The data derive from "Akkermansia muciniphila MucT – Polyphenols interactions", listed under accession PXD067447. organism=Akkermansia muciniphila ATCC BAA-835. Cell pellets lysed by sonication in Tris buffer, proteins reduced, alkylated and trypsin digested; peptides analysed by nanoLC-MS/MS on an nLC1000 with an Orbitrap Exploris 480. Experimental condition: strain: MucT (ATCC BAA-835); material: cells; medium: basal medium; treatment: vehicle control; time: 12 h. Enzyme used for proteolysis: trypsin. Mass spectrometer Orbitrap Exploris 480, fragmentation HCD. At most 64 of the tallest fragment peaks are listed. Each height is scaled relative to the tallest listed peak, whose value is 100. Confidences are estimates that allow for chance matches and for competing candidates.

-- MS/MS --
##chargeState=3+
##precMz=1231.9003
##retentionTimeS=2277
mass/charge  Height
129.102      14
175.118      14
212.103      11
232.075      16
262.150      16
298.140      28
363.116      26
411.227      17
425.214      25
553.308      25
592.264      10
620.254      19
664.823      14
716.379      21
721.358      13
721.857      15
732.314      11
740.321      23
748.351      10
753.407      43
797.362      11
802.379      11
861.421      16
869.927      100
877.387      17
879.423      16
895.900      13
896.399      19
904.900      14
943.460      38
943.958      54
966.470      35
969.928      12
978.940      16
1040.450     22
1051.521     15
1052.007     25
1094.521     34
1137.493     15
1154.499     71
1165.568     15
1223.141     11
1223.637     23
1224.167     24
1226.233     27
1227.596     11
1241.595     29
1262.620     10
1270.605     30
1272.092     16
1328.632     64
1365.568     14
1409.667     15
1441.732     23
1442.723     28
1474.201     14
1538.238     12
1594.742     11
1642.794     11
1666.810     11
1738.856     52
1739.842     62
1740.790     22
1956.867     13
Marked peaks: 869.93 = y14 2+ | 1154.50 = b10 | 1328.63 = y10 | 943.96 = y15 2+ isotope | 1738.86 = y14 | 943.46 = y15 2+ | 966.47 = y7 | 1094.52 = y8 | 1270.61 = y22 2+ | 1241.60 = y9 | 1442.72 = y11 isotope | 298.14 = int. PAE | 1226.23 = parent-NH3 3+ | 363.12 = b3 | 425.21 = y3 | 553.31 = y4 | 740.32 = b14 2+ | 1441.73 = y11 | 1040.45 = b9 | 716.38 = y5 | 896.40 = b17-NH3 2+ | 620.25 = b6 | 877.39 = b8 | 411.23 = int. PAEL | 861.42 = y6-H2O | 879.42 = y6 | 232.08 = b2 | 262.15 = y2 | 721.86 = y11 2+ isotope | 175.12 = y1 | 664.82 = y10 2+ | 904.90 = b17 2+ | 895.90 = b17-H2O 2+ | 721.36 = y11 2+ | 969.93 = b18-NH3 2+ | 212.10 = int. NP | 748.35 = b7
Top hit: C(pam)GMSGLKEYNPNGGLSEFPAELSFQSYYKYSR [0.75]
Measured neutral mass: 3692.679 Da